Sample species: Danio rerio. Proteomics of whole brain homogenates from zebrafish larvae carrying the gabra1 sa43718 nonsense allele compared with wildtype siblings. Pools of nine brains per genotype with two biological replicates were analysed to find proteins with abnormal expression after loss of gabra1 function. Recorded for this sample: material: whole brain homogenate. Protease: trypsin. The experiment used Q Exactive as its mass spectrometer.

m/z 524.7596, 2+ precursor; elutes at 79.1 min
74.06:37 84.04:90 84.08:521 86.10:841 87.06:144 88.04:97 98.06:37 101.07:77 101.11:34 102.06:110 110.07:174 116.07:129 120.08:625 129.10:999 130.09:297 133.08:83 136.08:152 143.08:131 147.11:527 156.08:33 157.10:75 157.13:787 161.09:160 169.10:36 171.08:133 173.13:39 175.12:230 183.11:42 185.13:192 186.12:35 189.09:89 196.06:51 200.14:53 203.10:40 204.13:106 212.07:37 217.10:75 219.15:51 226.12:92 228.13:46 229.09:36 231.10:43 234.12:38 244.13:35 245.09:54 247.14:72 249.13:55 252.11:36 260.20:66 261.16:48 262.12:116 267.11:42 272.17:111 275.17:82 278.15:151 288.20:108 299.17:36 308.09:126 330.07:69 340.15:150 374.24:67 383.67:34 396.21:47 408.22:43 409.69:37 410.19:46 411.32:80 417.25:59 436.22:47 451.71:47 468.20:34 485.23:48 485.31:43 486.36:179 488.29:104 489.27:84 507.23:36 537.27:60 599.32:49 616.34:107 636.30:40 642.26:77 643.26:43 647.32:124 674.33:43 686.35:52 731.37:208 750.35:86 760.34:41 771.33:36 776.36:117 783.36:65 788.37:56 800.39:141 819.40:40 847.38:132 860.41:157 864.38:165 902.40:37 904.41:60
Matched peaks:
147.11: y1
260.20: y2
374.24: y3
489.27: y4
636.30: y5
750.35: y6
864.38: y7
185.13: b2
299.17: b3
902.40: b8
129.10: y1-H2O
130.09: y1-NH3
686.35: y6-CH4SO
800.39: y7-CH4SO
157.13: a2
84.08: Imm-K-NH3
86.10: Imm-L/I
87.06: Imm-N
88.04: Imm-D
101.11: Imm-K
Likeliest peptide: ALNNM[+15.9949]DNIK, 99%
Formula: C42H73N13O16S
Calculated mass: 1047.5019 Da
Precursor mass error: +2.6 ppm
Bond coverage: 7 of 8
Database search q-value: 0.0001
From protein: Hemoglobin beta embryonic-3 (hbbe3, Q5BLF6)
Neutral mass: 1047.505 Da
Probable co-eluting peptide: FNNHEFNK [z=2] - y2 261.16, b2 262.12, y3 408.22, y4 537.27, b5 642.26, y5 674.33, y6 788.37